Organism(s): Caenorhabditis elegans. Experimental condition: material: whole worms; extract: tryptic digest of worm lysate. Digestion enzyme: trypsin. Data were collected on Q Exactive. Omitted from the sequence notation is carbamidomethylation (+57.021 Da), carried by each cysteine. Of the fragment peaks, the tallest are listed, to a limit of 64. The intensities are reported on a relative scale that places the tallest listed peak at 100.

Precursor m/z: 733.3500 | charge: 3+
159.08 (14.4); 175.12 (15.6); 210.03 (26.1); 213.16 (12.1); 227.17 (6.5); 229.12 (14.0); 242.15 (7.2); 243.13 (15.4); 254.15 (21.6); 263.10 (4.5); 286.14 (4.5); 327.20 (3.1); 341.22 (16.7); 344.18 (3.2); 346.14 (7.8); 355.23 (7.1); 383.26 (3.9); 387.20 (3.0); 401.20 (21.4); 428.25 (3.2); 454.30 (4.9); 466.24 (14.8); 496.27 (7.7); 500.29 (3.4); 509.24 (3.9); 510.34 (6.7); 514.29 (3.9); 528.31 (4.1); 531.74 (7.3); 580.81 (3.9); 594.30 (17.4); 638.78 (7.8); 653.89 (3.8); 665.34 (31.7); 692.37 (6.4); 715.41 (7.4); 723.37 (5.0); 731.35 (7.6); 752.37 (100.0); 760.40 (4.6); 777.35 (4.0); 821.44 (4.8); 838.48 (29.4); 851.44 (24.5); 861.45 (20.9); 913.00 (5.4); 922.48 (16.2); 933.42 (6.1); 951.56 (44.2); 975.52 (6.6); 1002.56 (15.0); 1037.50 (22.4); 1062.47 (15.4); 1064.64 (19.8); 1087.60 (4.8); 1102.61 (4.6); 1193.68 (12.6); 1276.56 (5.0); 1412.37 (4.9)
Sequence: SAETDKVMAEVDAVSAQYQR, 0.99
PTMs: none | Calculated monoisotopic mass: 2197.0321 Da | Backbone bonds with an ion: 12 of 19 | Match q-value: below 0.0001 | Source protein: Dynein heavy chain, cytoplasmic (dhc-1, Q19020) | Order taken from the database: S1-A2, E3-V7, M8-A9, Y18-Q19
What each peak is: 175.12 (y1); 466.24 (y3); 594.30 (y4); 665.34 (y5); 752.37 (y6); 851.44 (y7); 922.48 (y8); 1037.50 (y9); 159.08 (b2); 731.35 (b7); 933.42 (b9); 1062.47 (b10); 531.74 (b10++); 1276.56 (b12); 638.78 (b12++); 229.12 (internal EV); 286.14 (internal VDA)